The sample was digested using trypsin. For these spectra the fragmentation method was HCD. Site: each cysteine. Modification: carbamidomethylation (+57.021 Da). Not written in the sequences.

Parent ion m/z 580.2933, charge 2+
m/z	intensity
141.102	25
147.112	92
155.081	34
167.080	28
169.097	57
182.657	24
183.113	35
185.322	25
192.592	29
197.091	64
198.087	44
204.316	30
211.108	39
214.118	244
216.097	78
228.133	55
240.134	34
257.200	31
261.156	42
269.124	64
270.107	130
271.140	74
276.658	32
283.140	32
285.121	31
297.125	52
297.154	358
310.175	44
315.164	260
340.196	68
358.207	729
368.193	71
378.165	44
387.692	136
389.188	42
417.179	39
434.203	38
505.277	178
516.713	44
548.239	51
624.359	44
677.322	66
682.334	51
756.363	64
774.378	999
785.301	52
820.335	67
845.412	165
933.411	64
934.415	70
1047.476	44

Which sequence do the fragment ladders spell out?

Precursor m/z = 580.2933, charge = 2+, neutral mass = 1158.572 Da.

From the C-terminus, the y series, with water plus one proton (19.018) as its origin:
y1 147.112: +128.094 = K
y ion 261.156: +114.044 = a mass that would fit N, or G + G
y ion 358.207: +97.051 = P
y ion 505.277: +147.070 = F
y ion 677.322: +172.045 = perhaps D + G (order unknown)
y ion 774.378: +97.056 = P
y ion 845.412: +71.034 = A
The whole peptide (MH+) lies 314.17 above the last y ion, matching perhaps K + W (order unknown)

Beginning at a proton (1.007), read the b ions from the N-terminus:
b2 214.118: +213.111 = perhaps G + R, or N + V (order unknown)
b3 315.164: +101.046 = T

Together the steps give {213.111}TAP{172.045}FP{114.044}K, with each open stretch written as its mass.

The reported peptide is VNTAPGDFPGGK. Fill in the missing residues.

213.111: VN, 213.111 by calculation
172.045: GD, 172.048 by calculation
114.044: GG, 114.043 by calculation
The peptide's calculated mass is 1158.567 Da.

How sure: confident
Explained peaks:
- 141.102: internal AP-CO
- 147.112: y1+
- 155.081: internal PG
- 169.097: internal AP
- 197.091: b2-NH3+
- 198.087: internal NT-H2O
- 214.118: b2+
- 216.097: internal NT
- 261.156: y3+
- 270.107: internal PGD
- 297.154: b3-H2O+
- 315.164: b3+
- 340.196: y4-H2O+
- 358.207: y4+
- 368.193: b4-H2O+
- 387.692: y8++
- 505.277: y5+
- 677.322: y7+
- 756.363: y8-H2O+
- 774.378: y8+
- 845.412: y9+